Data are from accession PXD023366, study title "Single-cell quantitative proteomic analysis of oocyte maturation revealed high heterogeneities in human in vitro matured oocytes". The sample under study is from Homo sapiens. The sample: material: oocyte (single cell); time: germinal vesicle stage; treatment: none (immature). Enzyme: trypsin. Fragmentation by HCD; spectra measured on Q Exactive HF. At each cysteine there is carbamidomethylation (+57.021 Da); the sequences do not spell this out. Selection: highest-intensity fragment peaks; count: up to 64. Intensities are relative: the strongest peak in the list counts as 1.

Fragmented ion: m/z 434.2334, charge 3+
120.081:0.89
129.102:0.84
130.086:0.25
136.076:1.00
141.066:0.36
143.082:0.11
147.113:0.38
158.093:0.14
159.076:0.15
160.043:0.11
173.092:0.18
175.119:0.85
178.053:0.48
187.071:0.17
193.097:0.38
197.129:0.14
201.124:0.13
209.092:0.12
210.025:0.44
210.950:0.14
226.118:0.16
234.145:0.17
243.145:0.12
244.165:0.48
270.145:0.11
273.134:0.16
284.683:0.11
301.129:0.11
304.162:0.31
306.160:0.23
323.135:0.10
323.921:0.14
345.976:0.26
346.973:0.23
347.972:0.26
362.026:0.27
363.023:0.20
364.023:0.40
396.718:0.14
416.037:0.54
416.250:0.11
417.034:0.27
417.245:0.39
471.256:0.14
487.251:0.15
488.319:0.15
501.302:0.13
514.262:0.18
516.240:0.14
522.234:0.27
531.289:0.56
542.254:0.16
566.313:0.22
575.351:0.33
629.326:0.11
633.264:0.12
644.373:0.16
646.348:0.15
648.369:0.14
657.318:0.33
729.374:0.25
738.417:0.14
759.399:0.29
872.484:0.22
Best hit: ADNKLDINLER, 0.99
Modifications: none | Calculated monoisotopic mass: 1299.6783 Da | Error: +0.1 ppm | Intensity explained: 24% | Backbone bonds with an ion: 8 of 10 | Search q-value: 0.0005 | Measured neutral mass: 1299.678 Da | Residues whose order the peaks leave open: A1-D2, N3-K4
Assigned peaks: 158.093 y1-17, 159.076 a2, 175.119 y1, 187.071 b2, 304.162 y2, 417.245 y3, 471.256 internal DNKL, 514.262 y4-17, 531.289 y4, 629.326 a6, 644.373 y5, 657.318 b6, 759.399 y6, 872.484 y7